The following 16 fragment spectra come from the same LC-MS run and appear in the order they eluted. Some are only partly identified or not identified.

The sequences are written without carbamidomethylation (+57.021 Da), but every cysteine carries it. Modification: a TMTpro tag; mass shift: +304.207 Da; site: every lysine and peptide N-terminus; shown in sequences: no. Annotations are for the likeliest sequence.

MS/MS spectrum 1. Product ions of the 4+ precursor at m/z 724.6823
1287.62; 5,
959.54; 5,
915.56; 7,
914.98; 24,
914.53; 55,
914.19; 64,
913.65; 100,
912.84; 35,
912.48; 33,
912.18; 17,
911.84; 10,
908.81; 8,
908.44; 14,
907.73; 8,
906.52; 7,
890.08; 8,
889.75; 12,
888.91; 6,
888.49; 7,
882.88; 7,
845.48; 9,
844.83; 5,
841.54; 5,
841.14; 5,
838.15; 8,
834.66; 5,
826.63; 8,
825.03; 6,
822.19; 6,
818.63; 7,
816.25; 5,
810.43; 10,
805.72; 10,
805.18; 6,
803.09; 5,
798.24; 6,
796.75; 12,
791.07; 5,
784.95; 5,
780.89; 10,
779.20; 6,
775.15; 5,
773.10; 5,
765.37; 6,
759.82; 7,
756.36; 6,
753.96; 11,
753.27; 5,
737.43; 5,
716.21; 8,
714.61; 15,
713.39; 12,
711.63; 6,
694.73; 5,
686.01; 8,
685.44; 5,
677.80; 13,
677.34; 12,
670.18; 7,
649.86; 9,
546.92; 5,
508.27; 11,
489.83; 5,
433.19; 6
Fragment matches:
- y2, 508.27
- y6++, 649.86
- y7++, 714.61
- y9++, 845.48
- y11++, 959.54
- b4++, 546.92
- b6++, 685.44
- y12+++ or b9+++, 677.80
Rank 1: KQINNYVEKETQGK
ID confidence: 0.90
Other possibilities: none found
Formula: C104[13C]28H219N25[15N]8O37 | Share of listed intensity explained: 10%

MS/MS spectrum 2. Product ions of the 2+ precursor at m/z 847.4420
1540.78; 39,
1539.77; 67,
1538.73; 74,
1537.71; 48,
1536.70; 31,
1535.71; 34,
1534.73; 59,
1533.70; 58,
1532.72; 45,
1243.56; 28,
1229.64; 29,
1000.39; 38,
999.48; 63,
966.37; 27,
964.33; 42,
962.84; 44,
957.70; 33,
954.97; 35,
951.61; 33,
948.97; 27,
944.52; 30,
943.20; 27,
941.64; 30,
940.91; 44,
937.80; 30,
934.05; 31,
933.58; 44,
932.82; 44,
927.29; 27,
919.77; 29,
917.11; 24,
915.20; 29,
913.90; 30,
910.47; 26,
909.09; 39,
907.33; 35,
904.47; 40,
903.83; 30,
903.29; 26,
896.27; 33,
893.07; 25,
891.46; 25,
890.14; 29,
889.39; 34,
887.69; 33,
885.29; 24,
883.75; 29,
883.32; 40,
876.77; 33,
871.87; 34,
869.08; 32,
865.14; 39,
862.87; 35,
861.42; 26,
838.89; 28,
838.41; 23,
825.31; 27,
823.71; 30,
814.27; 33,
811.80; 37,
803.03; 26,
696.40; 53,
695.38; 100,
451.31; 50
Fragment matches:
- y1, 451.31
- y3, 695.38
- y7, 1229.64
- b5, 999.48
- b7, 1243.56
- y3 iso1, 696.40
- b5 iso1, 1000.39
Rank 1: CLCTCPFK
ID confidence: 0.85
Other possibilities: none found
Formula: C61[13C]14H122N14[15N]4O19S3 | Share of listed intensity explained: 15% | Protein: Complement component C9 (C9, F7GRY2) | Position in protein: 528-535 | Taxon: Macaca mulatta

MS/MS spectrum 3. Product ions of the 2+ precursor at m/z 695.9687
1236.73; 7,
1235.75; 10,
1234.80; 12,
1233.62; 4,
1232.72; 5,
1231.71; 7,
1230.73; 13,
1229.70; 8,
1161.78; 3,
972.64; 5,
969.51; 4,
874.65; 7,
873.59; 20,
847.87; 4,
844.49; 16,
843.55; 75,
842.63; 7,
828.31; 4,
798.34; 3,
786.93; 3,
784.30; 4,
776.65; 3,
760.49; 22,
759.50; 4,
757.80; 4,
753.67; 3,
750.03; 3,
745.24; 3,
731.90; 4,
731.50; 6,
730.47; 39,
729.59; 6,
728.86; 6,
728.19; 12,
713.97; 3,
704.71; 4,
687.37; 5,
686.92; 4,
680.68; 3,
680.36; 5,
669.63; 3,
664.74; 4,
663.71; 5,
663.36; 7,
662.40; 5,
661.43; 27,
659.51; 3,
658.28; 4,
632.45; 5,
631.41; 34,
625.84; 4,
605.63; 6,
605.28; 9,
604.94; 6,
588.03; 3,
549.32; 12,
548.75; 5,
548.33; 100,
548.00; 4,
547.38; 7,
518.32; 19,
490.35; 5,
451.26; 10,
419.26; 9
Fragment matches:
- y1, 451.26
- y2, 548.33
- y3, 661.43
- y4, 760.49
- y5, 873.59
- y6, 972.64
- b1, 419.26
- b2, 518.32
- b3, 631.41
- b4, 730.47
- b5, 843.55
- a2, 490.35
- b3 iso1, 632.45
- y3 iso1, 662.40
- b4 iso1, 731.50
- b5 iso1, 844.49
- y5 iso1, 874.65
Rank 1: NVIVIPK
ID confidence: 0.99
Other possibilities: none found
Formula: C53[13C]14H117N11[15N]4O15 | Share of listed intensity explained: 62%

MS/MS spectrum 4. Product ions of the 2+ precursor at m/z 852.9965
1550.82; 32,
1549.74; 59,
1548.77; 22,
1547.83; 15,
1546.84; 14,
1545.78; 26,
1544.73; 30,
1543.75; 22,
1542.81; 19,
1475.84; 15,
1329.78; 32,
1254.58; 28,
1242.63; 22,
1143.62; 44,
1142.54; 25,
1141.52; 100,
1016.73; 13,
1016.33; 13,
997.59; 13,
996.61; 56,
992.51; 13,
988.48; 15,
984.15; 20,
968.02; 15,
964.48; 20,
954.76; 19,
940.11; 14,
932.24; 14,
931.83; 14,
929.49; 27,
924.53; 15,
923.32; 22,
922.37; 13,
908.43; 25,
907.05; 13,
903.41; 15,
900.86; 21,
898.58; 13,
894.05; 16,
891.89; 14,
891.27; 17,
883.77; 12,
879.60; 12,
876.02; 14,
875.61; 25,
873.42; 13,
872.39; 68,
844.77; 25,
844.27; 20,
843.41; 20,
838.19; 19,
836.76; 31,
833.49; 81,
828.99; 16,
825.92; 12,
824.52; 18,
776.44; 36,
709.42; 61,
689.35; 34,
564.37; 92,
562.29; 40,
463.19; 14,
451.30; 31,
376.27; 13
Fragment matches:
- y1, 451.30
- y2, 564.37
- y4, 776.44
- y5, 833.49
- y6, 996.61
- y7, 1143.62
- y8, 1242.63
- y9, 1329.78
- b1, 376.27
- b2, 463.19
- b3, 562.29
- b4, 709.42
- b5, 872.39
- b6, 929.49
- b8, 1141.52
- b9, 1254.58
- b5 iso1, 873.42
- y6 iso1, 997.59
- b8 iso1, 1142.54
Rank 1: ASVFYGPDLK
ID confidence: 0.99
Other possibilities: none found
Formula: C68[13C]14H127N13[15N]4O21 | Share of listed intensity explained: 48%

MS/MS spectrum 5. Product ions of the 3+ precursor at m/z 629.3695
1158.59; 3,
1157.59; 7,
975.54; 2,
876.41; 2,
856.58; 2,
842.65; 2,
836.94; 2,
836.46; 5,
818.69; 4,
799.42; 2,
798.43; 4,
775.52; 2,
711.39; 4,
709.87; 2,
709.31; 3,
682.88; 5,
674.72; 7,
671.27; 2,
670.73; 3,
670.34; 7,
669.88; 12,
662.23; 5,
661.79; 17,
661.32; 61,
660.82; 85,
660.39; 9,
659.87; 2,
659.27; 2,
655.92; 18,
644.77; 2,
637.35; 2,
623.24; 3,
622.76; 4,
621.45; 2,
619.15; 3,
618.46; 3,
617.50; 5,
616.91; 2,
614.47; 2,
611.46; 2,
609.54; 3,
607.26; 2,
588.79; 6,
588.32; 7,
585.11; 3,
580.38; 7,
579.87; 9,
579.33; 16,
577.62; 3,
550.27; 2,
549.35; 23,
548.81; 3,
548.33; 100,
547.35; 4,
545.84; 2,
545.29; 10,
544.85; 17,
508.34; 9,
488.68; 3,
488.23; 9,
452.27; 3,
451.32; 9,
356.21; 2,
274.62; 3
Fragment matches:
- y1, 451.32
- y2, 548.33
- y3, 711.39
- y4, 798.43
- b5, 876.41
- b6, 975.54
- b6++, 488.23
- b7++, 544.85
- b8++, 588.32
- b9++, 669.88
- b8-H2O++, 579.33
- b9-H2O++, 660.82
- y1 iso1, 452.27
- y4 iso1, 799.42
Rank 1: TNLENVLSYPK
ID confidence: 0.99
Other possibilities: none found
Formula: C73[13C]14H142N16[15N]4O25 | Share of listed intensity explained: 48%

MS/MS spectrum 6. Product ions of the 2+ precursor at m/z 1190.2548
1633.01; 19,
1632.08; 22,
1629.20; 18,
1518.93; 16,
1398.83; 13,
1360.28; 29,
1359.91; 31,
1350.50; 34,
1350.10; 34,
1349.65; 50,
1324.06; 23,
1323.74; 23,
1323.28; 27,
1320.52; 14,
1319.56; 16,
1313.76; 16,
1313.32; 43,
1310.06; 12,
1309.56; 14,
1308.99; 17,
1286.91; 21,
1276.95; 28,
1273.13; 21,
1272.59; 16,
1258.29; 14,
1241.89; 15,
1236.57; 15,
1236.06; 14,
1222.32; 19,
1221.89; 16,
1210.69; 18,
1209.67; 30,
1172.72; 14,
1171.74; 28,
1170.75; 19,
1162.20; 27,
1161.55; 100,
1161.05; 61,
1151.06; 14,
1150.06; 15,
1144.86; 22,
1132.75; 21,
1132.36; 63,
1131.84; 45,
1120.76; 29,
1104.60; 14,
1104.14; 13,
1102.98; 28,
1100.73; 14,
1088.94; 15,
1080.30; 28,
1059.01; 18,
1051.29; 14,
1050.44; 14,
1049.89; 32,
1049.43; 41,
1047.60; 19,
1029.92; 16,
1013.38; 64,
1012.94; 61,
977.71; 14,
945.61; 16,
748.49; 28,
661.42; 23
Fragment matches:
- y3, 661.42
- y4, 748.49
- y8, 1170.75
- b5, 1209.67
- b8, 1518.93
- b9, 1632.08
- b3-H2O, 977.71
- b5 iso1, 1210.69
- b9 iso1, 1633.01
Rank 1: KEETIPVIISPLK
ID confidence: 0.90
Other possibilities: none found
Formula: C92[13C]21H194N18[15N]6O29 | Share of listed intensity explained: 12%

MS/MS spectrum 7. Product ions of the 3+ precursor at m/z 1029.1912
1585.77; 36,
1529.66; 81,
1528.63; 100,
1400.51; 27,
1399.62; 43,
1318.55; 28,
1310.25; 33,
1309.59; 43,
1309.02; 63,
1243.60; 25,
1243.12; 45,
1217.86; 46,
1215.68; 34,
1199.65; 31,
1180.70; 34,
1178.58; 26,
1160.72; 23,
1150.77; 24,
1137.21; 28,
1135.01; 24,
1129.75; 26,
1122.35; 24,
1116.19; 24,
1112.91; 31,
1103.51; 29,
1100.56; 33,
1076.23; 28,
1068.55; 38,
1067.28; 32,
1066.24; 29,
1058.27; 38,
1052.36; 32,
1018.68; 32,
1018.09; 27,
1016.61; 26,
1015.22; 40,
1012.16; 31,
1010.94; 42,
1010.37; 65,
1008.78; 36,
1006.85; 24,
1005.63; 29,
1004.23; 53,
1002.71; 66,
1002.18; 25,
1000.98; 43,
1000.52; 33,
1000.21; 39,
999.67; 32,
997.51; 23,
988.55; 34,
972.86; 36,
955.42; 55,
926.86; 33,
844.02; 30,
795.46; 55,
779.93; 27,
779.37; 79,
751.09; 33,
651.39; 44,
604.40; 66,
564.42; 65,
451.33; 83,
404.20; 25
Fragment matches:
- y1, 451.33
- y2, 564.42
- y3, 651.39
- y5, 795.46
- y6, 955.42
- y7, 1068.55
- y8, 1215.68
- y11++, 751.09
- y12++, 779.37
- y13++, 844.02
- b1, 404.20
- b3, 604.40
- b8, 1052.36
- b9, 1199.65
- b11, 1399.62
- b12, 1528.63
- b13, 1585.77
- b18++, 1066.24
- b21++, 1217.86
- b23++, 1318.55
- b16-H2O++, 926.86
- b17-H2O++, 1000.52
- b19-H2O++, 1137.21
- b11 iso1, 1400.51
- b12 iso1, 1529.66
Rank 1: VTVSCSGGM(+15.99)SLEGPSTFLCGSSLK
ID confidence: 0.99
Other possibilities: none found
Formula: C118[13C]14H219N29[15N]4O44S3 | Share of listed intensity explained: 46%

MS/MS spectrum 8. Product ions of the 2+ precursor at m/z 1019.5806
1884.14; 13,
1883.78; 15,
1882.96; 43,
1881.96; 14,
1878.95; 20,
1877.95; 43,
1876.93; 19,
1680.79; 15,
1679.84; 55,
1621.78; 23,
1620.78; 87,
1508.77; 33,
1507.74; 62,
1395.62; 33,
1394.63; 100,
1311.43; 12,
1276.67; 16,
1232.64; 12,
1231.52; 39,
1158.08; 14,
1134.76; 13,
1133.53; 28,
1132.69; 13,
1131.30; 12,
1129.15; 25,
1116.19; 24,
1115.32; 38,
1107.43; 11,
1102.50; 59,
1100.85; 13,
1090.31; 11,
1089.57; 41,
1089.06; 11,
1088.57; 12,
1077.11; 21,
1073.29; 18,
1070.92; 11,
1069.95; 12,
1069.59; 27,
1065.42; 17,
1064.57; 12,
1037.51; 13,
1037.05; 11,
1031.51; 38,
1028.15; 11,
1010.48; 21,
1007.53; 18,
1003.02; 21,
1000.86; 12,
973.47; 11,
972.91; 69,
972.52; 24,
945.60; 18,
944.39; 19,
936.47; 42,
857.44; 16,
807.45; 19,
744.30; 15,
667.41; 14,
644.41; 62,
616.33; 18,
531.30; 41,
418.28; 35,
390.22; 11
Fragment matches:
- y7, 744.30
- y8, 857.44
- y9, 944.39
- y10, 1031.51
- y11, 1102.50
- y12, 1231.52
- y13, 1394.63
- y14, 1507.74
- y15, 1620.78
- b1, 418.28
- b2, 531.30
- b3, 644.41
- b4, 807.45
- b5, 936.47
- b6, 1007.53
- b13, 1679.84
- b9-H2O, 1276.67
- a1, 390.22
- y6 or a3, 616.33
- parent-H2O++, 1010.48
- y12 iso1, 1232.64
- y13 iso1, 1395.62
- y14 iso1, 1508.77
- y15 iso1, 1621.78
- b13 iso1, 1680.79
Rank 1: LLIYEASSLQSGIPSR
ID confidence: 0.99
Other possibilities: none found
Formula: C85[13C]7H153N21[15N]2O28 | Share of listed intensity explained: 54%

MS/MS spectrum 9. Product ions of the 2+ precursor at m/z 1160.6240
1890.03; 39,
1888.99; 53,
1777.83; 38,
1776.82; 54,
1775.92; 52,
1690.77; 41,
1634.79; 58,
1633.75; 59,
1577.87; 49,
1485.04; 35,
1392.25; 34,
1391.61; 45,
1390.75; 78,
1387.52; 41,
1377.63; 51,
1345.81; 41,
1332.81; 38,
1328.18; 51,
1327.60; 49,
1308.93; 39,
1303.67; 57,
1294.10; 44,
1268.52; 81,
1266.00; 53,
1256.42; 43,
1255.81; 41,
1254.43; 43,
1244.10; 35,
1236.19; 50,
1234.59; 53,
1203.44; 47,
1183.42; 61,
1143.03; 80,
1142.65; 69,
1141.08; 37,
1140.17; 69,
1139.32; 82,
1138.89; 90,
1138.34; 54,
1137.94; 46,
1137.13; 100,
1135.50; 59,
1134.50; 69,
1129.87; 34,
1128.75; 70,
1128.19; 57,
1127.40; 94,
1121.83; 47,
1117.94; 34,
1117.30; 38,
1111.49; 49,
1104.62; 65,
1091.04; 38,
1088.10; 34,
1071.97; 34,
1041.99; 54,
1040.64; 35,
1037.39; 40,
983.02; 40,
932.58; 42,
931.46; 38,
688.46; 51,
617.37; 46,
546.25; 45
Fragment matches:
- y12, 1332.81
- b2, 546.25
- b3, 617.37
- b4, 688.46
- b6, 931.46
Rank 1: QLAAGWGSCEVLLSNALAR
ID confidence: 0.90
Other possibilities: none found
Formula: C95[13C]7H167N27[15N]2O30S | Share of listed intensity explained: 7%

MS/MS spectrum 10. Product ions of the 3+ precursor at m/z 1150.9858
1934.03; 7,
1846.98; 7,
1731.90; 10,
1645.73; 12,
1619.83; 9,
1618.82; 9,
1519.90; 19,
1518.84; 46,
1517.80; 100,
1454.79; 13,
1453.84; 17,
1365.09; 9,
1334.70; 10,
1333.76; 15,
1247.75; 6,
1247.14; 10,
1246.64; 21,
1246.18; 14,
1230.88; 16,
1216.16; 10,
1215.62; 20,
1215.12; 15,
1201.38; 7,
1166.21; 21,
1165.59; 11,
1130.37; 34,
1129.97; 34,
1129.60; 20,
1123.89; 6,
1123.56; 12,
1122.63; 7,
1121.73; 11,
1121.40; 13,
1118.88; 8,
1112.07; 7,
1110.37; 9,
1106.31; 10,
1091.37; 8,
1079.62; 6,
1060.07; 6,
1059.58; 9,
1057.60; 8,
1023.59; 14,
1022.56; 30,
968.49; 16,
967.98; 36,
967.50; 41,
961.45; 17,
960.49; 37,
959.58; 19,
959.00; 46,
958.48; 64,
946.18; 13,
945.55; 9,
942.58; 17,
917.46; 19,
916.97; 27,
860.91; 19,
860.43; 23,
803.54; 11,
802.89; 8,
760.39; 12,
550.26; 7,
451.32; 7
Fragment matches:
- y1, 451.32
- y6, 1022.56
- y7, 1121.40
- y9, 1333.76
- y11, 1517.80
- y12, 1618.82
- y13, 1731.90
- y14, 1846.98
- y20++, 1246.64
- b3, 550.26
- b5, 760.39
- b7, 960.49
- b8, 1057.60
- b13++, 802.89
- b14++, 860.43
- b15++, 916.97
- b16, 1934.03
- b16++, 967.50
- b18++, 1059.58
- b20++, 1165.59
- b21++, 1215.62
- b7-H2O, 942.58
- b16-H2O++, 958.48
- b7 iso1, 961.45
- y6 iso1, 1023.59
- y9 iso1, 1334.70
- y11 iso1, 1518.84
- y12 iso1, 1619.83
Rank 1: ASSPLSLPPVTHLDLTPSPDVPLTIM(+15.99)K
ID confidence: 0.90
Other possibilities: none found
Formula: C144[13C]14H262N32[15N]4O46S | Share of listed intensity explained: 53% | Protein: Legumain (LGMN, G7MZ11) | Position in protein: 290-316 | Taxon: Macaca mulatta

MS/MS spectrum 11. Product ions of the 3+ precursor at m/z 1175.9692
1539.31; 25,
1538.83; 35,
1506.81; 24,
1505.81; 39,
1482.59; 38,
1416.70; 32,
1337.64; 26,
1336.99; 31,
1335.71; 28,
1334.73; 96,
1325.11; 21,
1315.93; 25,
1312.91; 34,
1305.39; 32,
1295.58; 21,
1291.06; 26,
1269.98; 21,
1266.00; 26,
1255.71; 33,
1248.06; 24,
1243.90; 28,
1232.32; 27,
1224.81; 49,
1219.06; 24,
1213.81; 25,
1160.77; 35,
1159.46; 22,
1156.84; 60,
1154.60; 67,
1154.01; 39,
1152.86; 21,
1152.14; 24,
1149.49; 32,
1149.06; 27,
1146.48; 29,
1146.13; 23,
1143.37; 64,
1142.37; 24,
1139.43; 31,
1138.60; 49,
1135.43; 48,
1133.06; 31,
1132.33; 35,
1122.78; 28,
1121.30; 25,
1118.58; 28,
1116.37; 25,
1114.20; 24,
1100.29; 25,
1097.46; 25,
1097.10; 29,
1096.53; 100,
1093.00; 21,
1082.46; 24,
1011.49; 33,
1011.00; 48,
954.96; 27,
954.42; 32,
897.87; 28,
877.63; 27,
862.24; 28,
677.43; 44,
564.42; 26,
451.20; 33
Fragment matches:
- y1, 451.20
- y2, 564.42
- y3, 677.43
- y5, 877.63
- y7, 1138.60
- y9, 1334.73
- y11, 1505.81
- y21++, 1291.06
- y23++, 1416.70
- b12++, 862.24
- b13++, 897.87
- b14++, 954.42
- b15++, 1011.00
- b17++, 1096.53
- b21++, 1325.11
- y7 iso1, 1139.43
- y9 iso1, 1335.71
- y11 iso1, 1506.81
Rank 1: ENFLHM(+15.99)SVQSDDALLGNPVNFTVILK
ID confidence: 0.99
Other possibilities: none found
Formula: C146[13C]14H255N35[15N]4O47S | Share of listed intensity explained: 33%

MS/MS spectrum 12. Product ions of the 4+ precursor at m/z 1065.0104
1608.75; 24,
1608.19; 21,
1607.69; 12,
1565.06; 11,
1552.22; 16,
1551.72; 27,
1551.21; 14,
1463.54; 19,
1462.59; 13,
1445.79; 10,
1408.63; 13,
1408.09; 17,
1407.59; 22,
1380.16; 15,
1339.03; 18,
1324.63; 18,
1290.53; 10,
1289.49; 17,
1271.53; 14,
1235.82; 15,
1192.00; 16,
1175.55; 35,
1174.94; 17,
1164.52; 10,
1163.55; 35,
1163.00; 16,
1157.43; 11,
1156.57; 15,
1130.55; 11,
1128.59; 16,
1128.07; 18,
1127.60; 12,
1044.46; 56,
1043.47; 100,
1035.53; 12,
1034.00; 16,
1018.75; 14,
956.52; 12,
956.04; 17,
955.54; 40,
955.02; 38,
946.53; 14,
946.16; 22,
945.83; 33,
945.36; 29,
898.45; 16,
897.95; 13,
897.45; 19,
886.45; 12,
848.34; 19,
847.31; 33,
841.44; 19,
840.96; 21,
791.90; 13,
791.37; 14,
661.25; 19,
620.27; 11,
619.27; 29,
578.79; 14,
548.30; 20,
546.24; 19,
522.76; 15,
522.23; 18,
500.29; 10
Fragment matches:
- y4, 546.24
- y5, 661.25
- y6, 847.31
- y8, 1043.47
- y8++, 522.23
- y9, 1156.57
- y9++, 578.79
- y10, 1271.53
- y21++, 1174.94
- y23++, 1289.49
- y24++, 1339.03
- b3, 619.27
- b8, 1130.55
- b12++, 791.37
- b13++, 840.96
- b14++, 897.45
- b15++, 955.02
- b18++, 1128.07
- b19++, 1163.55
- b23++, 1380.16
- b24++, 1408.09
- b27++, 1551.21
- b28++, 1608.19
- b6-H2O, 886.45
- b3 iso1, 620.27
- y6 iso1, 848.34
- y8 iso1, 1044.46
- y9 iso1, 1157.43
Rank 1: GAWPSTLLSVQHVLDCANAGSCEGGNDLPVWDYAHR
ID confidence: 0.99
Other possibilities: none found
Formula: C179[13C]7H279N51[15N]2O58S2 | Share of listed intensity explained: 51% | Protein: Cathepsin Z (CTSZ, G7N4B3) | Position in protein: 111-146 | Taxon: Macaca mulatta

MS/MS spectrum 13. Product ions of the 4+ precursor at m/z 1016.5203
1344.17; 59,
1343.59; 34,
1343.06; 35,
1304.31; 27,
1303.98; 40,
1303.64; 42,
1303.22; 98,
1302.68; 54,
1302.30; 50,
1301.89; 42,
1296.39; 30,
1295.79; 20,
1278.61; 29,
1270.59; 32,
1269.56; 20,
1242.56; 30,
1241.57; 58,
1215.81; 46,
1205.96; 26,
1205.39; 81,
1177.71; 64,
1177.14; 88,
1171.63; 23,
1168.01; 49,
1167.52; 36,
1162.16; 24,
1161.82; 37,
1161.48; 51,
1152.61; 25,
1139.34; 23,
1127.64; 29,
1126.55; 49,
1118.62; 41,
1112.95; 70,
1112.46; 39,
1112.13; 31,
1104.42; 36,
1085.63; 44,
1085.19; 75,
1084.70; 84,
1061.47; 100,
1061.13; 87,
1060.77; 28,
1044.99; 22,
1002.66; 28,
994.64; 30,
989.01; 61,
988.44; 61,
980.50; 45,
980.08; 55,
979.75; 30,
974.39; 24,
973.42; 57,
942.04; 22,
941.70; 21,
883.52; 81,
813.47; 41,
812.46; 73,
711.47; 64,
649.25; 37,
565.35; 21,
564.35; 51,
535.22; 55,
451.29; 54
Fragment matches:
- y1, 451.29
- y2, 564.35
- y3, 711.47
- y4, 812.46
- y5, 883.52
- y7, 1126.55
- y8, 1241.57
- y15++, 1044.99
- y28+++, 1177.14
- b2, 535.22
- b3, 649.25
- b6, 973.42
- b8, 1167.52
- b15++, 989.01
- b20++, 1269.56
- b21++, 1343.59
- b22+++, 941.70
- b25+++, 1060.77
- b15-H2O++ or b23+++, 979.75
- y2 iso1, 565.35
- y4 iso1, 813.47
- b6 iso1, 974.39
- y7 iso1, 1127.64
- y8 iso1, 1242.56
Rank 1: DDNPNLPPLVRPEVDVMCTAFHDNEATFLK
ID confidence: 0.99
Other possibilities: none found
Formula: C167[13C]14H282N42[15N]4O55S2 | Share of listed intensity explained: 36%

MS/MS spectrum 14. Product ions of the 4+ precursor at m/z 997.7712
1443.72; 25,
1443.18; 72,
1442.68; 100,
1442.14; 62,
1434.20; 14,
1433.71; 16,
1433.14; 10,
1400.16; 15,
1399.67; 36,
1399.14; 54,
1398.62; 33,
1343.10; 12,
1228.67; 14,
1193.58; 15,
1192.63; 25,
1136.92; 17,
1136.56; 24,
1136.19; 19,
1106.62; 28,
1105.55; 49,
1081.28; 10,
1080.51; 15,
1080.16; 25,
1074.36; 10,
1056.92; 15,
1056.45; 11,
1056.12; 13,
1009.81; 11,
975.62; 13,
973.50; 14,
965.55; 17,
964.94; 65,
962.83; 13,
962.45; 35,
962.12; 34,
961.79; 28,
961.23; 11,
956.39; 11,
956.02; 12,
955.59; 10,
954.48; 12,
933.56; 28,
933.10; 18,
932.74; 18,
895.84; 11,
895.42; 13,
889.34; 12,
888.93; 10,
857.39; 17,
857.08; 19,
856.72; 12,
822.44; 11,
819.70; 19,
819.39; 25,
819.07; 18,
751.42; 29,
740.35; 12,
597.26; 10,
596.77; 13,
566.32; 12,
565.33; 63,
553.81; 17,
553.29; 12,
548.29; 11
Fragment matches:
- y2, 565.33
- y4, 751.42
- y5, 822.44
- y7, 1105.55
- y7++, 553.29
- y8, 1192.63
- b4, 740.35
- b14++, 954.48
- b19++, 1399.14
- b20++, 1442.68
- y2-NH3, 548.29
- y2 iso1, 566.32
- y7 iso1, 1106.62
- y8 iso1, 1193.58
Rank 1: ANSYPYDFVDCSAIDKLDLSPWASVKN
ID confidence: 0.60
Other possibilities: none found

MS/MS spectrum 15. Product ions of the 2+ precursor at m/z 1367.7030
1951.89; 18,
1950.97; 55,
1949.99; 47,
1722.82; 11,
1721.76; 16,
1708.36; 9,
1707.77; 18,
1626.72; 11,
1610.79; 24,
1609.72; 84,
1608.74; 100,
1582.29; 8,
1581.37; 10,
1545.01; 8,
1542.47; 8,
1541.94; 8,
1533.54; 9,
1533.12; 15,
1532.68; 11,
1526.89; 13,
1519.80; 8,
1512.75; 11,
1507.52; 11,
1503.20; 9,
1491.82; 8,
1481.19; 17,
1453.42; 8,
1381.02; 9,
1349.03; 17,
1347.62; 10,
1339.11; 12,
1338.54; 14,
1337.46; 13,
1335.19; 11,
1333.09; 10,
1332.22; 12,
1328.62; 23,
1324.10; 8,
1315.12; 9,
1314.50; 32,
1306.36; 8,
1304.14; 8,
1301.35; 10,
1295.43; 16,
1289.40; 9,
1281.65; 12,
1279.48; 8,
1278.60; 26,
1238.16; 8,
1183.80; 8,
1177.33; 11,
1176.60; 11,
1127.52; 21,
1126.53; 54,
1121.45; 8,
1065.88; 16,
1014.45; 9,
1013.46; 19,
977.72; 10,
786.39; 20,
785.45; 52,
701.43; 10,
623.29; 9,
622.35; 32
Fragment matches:
- y6, 701.43
- y17, 1608.74
- y18, 1721.76
- y20, 1949.99
- b3, 622.35
- b4, 785.45
- b6, 1013.46
- b7, 1126.53
- b12, 1491.82
- b3 iso1, 623.29
- b4 iso1, 786.39
- b7 iso1, 1127.52
- y17 iso1, 1609.72
- y18 iso1, 1722.82
- y20 iso1, 1950.97
Rank 1: GFIYPMLPGGPGGPGSEDVAVWAR
ID confidence: 0.90
Other possibilities: none found
Formula: C120[13C]7H189N29[15N]2O34S | Share of listed intensity explained: 48%

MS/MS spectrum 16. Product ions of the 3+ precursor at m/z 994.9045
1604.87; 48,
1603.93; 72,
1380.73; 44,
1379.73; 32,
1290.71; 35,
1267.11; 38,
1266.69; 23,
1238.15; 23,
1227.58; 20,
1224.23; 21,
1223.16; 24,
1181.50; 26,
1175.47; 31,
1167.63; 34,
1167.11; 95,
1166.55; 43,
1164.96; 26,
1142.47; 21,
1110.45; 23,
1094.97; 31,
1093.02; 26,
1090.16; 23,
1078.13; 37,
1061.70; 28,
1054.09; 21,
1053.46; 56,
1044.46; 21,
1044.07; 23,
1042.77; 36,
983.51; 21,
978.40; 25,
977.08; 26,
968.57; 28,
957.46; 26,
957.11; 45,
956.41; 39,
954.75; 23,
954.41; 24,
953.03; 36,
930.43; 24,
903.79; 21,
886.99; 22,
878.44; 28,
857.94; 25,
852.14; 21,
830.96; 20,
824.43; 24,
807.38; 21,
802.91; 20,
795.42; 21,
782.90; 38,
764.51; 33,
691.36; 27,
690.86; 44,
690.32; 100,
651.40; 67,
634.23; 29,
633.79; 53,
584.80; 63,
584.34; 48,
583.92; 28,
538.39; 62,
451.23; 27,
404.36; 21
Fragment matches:
- y1, 451.23
- y2, 538.39
- y3, 651.40
- y4, 764.51
- y5, 878.44
- y12, 1603.93
- y12++, 802.91
- y15++, 977.08
- y21++, 1290.71
- b1, 404.36
- b8++, 584.80
- b9++, 633.79
- b10, 1379.73
- b10++, 690.32
- b12++, 795.42
- b13++, 830.96
- b15++, 953.03
- b17++, 1053.46
- b18++, 1110.45
- b19++, 1167.11
- b20++, 1223.16
- b21++, 1267.11
- y7-NH3, 1061.70
- b17-H2O++, 1044.07
- y12 iso1, 1604.87
Rank 1: VPTADLEHVLPLAEDVTNILSK
ID confidence: 0.99
Other possibilities: none found
Formula: C122[13C]14H226N28[15N]4O41 | Share of listed intensity explained: 49% | Protein: Vitamin D-binding protein (GC, F6WR51) | Position in protein: 259-280 | Taxon: Macaca mulatta

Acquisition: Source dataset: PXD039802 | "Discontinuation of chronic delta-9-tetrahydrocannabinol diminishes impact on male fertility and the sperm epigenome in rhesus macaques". The material is from Macaca mulatta. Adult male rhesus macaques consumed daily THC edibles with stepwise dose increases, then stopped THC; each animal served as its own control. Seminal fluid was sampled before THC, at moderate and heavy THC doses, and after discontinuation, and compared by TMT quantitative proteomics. Recorded for this sample: run type: fraction series; material: seminal fluid; mixed conditions: pre-THC, moderate THC, heavy THC and post-discontinuation samples plus pooled reference. Enzymatic digestion was performed using trypsin. Spectra were acquired on Orbitrap Fusion. Fragment masses are of low resolution, good to about 0.5 m/z.